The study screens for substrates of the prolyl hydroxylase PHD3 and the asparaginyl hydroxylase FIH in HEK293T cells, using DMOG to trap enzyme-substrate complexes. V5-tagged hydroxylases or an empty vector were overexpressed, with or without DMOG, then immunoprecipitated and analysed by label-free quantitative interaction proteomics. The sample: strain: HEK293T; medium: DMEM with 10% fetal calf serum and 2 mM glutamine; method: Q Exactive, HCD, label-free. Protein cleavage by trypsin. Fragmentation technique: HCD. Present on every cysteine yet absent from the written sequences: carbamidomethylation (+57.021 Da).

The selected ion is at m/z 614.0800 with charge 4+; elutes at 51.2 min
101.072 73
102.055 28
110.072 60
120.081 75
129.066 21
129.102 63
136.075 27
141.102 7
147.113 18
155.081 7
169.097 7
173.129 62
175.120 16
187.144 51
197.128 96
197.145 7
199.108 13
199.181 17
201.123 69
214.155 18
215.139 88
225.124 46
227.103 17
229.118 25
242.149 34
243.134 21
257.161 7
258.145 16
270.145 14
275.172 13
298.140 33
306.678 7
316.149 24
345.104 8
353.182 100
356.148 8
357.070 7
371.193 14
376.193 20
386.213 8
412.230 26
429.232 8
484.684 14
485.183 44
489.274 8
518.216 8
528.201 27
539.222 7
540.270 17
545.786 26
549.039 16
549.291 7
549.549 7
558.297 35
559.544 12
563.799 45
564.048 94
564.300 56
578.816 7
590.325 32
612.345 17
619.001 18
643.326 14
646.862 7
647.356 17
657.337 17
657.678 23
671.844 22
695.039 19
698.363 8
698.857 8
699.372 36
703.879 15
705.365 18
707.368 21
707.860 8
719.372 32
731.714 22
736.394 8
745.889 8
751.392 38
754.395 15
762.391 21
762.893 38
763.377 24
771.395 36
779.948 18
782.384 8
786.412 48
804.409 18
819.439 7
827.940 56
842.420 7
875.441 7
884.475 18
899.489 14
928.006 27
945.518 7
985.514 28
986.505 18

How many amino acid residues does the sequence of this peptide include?
21 amino acid residues.

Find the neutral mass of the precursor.
A neutral mass of 2452.291 Da follows from (m/z − 1.00728) × 4.

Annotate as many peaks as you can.
immonium Q 101.072, a1 102.055, immonium H 110.072, y1-H2O 129.102, y1 147.113, a2 215.139, b2-H2O 225.124, b2 243.134, y2-H2O 257.161, y2-NH3 258.145, y2 275.172, internal IDS-H2O 298.140, y5^2+ 306.678, internal IDS 316.149, b3-H2O 353.182, b3 371.193, y10^3+ 386.213, y3 412.230, y11^3+ 429.232, y10^2+ 578.816, y5 612.345, y16^3+ 619.001, y17^3+ 657.337, y18^3+ 695.039, y12-H2O^2+ 698.363, y12-NH3^2+ 698.857, y6 699.372, y12^2+ 707.368, y13-H2O^2+ 762.391, y13-NH3^2+ 762.893, y13^2+ 771.395, b7-NH3 782.384, y7 786.412, y14-NH3^2+ 819.439, y14^2+ 827.940, y15^2+ 884.475, y8 899.489, y16^2+ 928.006, y17^2+ 985.514

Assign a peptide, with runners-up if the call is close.
1) ELQIDSLLQQEKELSSSLHQK (99%)

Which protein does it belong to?
Hyaluronan mediated motility receptor (HMMR, O75330), residues 339 to 359.

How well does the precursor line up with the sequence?
The expected m/z is 614.0775, making the error +4.1 ppm.